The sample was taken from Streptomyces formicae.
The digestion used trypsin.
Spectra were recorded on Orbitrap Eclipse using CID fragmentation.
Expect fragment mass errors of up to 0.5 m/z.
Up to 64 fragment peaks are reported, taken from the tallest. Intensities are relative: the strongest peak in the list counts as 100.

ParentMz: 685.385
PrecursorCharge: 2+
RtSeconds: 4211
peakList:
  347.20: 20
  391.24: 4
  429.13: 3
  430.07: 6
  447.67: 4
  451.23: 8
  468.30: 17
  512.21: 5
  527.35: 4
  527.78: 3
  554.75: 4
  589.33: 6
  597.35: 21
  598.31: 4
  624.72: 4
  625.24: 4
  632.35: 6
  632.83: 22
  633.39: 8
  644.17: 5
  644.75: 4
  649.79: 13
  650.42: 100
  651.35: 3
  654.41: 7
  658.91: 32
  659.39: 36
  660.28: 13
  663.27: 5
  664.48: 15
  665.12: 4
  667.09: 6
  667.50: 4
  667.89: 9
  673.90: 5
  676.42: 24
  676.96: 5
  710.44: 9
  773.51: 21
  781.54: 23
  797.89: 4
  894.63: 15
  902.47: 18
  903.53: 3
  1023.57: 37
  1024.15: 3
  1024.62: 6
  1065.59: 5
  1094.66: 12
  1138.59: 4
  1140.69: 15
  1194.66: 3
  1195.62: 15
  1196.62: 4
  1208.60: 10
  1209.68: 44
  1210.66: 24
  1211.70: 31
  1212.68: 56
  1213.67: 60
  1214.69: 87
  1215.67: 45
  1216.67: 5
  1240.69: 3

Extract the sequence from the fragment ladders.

From precursor m/z 685.385 and charge 2+, the neutral mass comes to 1368.755 Da.

The y series goes from the C-terminus, and its starting value is water plus a proton (19.018):
y(n) 347.20: +328.18 = residues not identified by this step
y(n) 589.33: +242.13 = a gap (could be E + L/I, or N + Q, in either order)
y(n) 773.51: +184.18 = a gap (could be A + L/I, or P + S, in either order)
y(n) 902.47: +128.96 = E
Last y ion to whole peptide (MH+): 467.29 = Y with the terminal +304.21

b ladder, starting at 1.007 for a proton, read from the N-terminus:
b1 468.30: +467.29 = Y with the terminal +304.21
b2 597.35: +129.05 = E
b3 710.44: +113.09 = L/I
b4 781.54: +71.10 = A
b5 894.63: +113.09 = L/I
b6 1023.57: +128.94 = E
b7 1094.66: +71.09 = A
b8 1195.62: +100.96 = T
End of the b ladder to MH+ - H2O: 156.13 = R

The matched peptide is (tmtpro)-YELALEATR, calculated mass 1368.757 Da. These steps cannot tell L from I.

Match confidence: near certain
Annotated peaks:
- y3 +ATR, 347.20
- y5 +LE, 589.33
- y7 +LA, 773.51
- y8 +E, 902.47
- b1 +(tmtpro)-Y, 468.30
- b2 +E, 597.35
- b3 +L, 710.44
- b4 +A, 781.54
- b5 +L, 894.63
- b6 +E, 1023.57
- b7 +A, 1094.66
- b8 +T, 1195.62
- precursor-H2O++, 676.42
- b2 isotope, 598.31
- y8 isotope, 903.53
- b8 isotope, 1196.62